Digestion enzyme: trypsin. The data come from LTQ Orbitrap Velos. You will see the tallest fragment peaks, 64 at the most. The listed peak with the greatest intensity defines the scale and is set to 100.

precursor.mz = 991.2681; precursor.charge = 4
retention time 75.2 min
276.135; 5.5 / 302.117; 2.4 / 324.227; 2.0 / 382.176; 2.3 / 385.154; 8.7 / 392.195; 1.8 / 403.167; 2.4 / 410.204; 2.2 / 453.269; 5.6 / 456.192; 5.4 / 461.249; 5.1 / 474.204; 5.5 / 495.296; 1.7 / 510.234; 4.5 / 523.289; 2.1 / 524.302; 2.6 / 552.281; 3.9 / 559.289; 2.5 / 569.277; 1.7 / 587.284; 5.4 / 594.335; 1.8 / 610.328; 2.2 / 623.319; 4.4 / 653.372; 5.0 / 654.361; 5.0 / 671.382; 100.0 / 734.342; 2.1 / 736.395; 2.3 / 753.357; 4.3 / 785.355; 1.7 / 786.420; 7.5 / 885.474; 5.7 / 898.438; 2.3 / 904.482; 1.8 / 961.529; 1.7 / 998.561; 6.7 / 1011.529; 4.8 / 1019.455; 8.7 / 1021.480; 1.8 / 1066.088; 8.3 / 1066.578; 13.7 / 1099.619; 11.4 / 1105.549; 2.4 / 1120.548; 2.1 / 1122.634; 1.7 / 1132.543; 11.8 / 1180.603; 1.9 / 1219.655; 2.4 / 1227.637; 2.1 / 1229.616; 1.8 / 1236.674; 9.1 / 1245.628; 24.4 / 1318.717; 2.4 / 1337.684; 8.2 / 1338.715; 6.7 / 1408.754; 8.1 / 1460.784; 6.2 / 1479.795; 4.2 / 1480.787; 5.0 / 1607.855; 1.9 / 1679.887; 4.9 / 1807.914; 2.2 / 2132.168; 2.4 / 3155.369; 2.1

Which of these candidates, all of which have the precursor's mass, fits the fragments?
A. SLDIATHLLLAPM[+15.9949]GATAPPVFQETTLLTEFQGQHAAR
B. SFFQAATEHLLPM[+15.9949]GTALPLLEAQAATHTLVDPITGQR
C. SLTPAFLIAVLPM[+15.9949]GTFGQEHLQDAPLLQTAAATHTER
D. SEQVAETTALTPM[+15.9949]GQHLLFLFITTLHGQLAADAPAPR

(B)

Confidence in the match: confident
Explained peaks: 671.382 [y6], 1245.628 [b11], 1132.543 [b10], 1099.619 [y10], 1236.674 [y11], 1019.455 [b9], 1066.088 [y20++], 1408.754 [y13], 786.420 [y7], 998.561 [y9], 885.474 [y8], 453.269 [int(PLLE)], 474.204 [int(PM[+15.9949]GTA)], 276.135 [int(FQ)], 587.284 [int(PM[+15.9949]GTAL)], 461.249 [y4], 654.361 [y6-NH3], 653.372 [y6-H2O], 1480.787 [y14 iso1], 510.234 [b4], 623.319 [b11++], 753.357 [b7], 1479.795 [y14], 302.117 [int(PM[+15.9949]G)], 403.167 [int(PM[+15.9949]GT)], 1219.655 [y11-NH3], 382.176 [b3], 610.328 [y11-NH3++], 1807.914 [y17], 1227.637 [b11-H2O], 324.227 [int(LLP)], 1607.855 [y15], 904.482 [y17++], 1122.634 [y21++]